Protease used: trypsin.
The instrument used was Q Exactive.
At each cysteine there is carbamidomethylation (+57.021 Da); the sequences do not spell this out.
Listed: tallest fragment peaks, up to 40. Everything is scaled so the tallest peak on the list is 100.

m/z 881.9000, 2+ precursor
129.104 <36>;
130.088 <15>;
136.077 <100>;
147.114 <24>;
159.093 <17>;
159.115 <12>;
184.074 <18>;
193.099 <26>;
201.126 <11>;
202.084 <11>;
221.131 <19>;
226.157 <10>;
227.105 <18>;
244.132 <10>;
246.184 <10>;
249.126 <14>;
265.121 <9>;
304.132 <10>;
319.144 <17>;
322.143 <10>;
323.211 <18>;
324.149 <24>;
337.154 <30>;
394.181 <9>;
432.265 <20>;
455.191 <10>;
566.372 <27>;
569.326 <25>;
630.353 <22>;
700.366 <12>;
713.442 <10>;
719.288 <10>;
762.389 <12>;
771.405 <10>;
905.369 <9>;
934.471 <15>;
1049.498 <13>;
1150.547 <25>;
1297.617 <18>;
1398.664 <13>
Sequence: GSGYTFTDYAMHWVK
Estimated confidence: near certain
Modified residues: none | Elemental formula: C82H111N19O23S | Monoisotopic mass: 1761.7821 Da | Cleavages seen: 12 of 14 | Residues whose order the peaks leave open: G1-G3
What each peak is: 129.104 y1-H2O | 130.088 y1-NH3 | 136.077 immonium Y | 147.114 y1 | 159.093 immonium W | 184.074 b3-H2O | 202.084 b3 | 221.131 int TF-CO | 246.184 y2 | 249.126 int TF | 265.121 int YT | 304.132 int GYT-H2O | 322.143 int GYT | 324.149 int HW | 432.265 y3 | 455.191 int MHW | 569.326 y4 | 700.366 y5 | 771.405 y6 | 934.471 y7 | 1049.498 y8 | 1150.547 y9 | 1297.617 y10 | 1398.664 y11